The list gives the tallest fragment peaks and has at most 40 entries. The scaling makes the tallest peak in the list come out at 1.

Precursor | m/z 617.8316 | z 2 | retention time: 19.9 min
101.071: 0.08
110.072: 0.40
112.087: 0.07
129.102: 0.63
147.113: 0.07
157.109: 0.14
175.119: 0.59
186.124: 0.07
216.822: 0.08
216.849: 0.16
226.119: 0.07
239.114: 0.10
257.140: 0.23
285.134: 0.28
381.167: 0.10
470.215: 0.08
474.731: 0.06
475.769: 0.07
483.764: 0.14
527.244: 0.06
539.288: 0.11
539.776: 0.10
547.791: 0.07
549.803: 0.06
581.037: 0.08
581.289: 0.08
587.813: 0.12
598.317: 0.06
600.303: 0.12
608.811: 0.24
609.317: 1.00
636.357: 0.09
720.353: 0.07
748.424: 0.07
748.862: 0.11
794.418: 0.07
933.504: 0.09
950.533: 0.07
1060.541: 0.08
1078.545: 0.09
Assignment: HFNAPSHIRR
Certainty: highly likely, 90%
Modifications: none; Elemental formula: C54H83N21O13; Precursor error: +0.6 ppm; Explained intensity: 52%; Bond coverage: 3 of 9; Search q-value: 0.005; Stretches of unproven order: H1-F2, N3-A4, P5-R9
Annotated peaks:
ion	m/z
Imm-H	110.072
Imm-R-NH3	112.087
y(1)-H2O	157.109
y(1)	175.119
a(2)	257.140
b(2)	285.134
b(3)-H2O	381.167
b(4)	470.215
y(8) 2+	475.769
prec-NH3 2+	609.317
y(6)-NH3	748.424
y(8)-NH3	933.504
y(8)	950.533
b(9)	1060.541

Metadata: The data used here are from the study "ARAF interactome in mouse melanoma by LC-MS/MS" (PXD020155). Sample: Mus musculus. Conditions of this sample: strain: NRAS-mutated mouse melanoma cells; material: cultured melanoma cells; medium: HAM F-12 with 10% fetal bovine serum; extract: anti-ARAF immunoprecipitation, on-bead tryptic digest. The digest was prepared with trypsin. These are HCD spectra acquired on Q Exactive HF-X.